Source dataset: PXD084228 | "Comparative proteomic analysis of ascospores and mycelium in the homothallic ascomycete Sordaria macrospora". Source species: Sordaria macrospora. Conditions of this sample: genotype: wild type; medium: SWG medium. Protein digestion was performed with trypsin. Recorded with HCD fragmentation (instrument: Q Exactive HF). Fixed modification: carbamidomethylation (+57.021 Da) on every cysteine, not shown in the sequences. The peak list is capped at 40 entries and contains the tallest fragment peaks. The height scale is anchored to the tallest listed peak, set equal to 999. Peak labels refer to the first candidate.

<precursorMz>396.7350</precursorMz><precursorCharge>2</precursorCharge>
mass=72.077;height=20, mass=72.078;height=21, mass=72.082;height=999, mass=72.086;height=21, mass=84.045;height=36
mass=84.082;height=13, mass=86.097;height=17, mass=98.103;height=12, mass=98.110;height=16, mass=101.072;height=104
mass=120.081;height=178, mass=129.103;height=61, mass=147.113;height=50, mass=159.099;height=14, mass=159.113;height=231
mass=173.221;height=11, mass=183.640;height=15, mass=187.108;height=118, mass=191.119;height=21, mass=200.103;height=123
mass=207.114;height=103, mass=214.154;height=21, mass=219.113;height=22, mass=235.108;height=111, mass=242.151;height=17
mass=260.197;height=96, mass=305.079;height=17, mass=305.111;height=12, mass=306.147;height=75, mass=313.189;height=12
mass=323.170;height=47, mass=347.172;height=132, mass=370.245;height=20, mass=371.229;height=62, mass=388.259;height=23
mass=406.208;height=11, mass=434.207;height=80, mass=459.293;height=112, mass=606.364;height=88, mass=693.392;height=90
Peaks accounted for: y1 +K (147.113) | y2 +I (260.197) | y3 +Q (388.259) | y4 +A (459.293) | y5 +F (606.364) | y6 +S (693.392) | b2 +VS (187.108) | y1-H2O (129.103) | y3-H2O (370.245) | y3-NH3 (371.229) | a2 (159.113) | int. FA-CO (191.119) | int. AQ (200.103) | int. SF-CO (207.114) | int. QI-CO (214.154) | int. FA (219.113) | int. SF (235.108) | int. QI (242.151) | int. SFA (306.147) | int. AQI (313.189) | int. FAQ (347.172) | int. SFAQ (434.207) | imm. V (72.082) | imm. Q-NH3 (84.045) | imm. K-NH3 (84.082) | imm. L/I (86.097) | imm. Q (101.072) | imm. F (120.081)
Putative peptide: VSFAQIK [99%]
PTMs: none
Chemical formula: C37H61N9O10
Theoretical neutral mass: 791.4541 Da
Precursor error: +1.6 ppm
Cleavages seen: 6 of 6
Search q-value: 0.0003
Source protein: Copper acquisition factor BIM1-like domain-containing protein (SMACR_00537, A0A8S8ZZJ9)
Residues: 168-174
Observed mass: 791.455 Da
Order taken from the database: none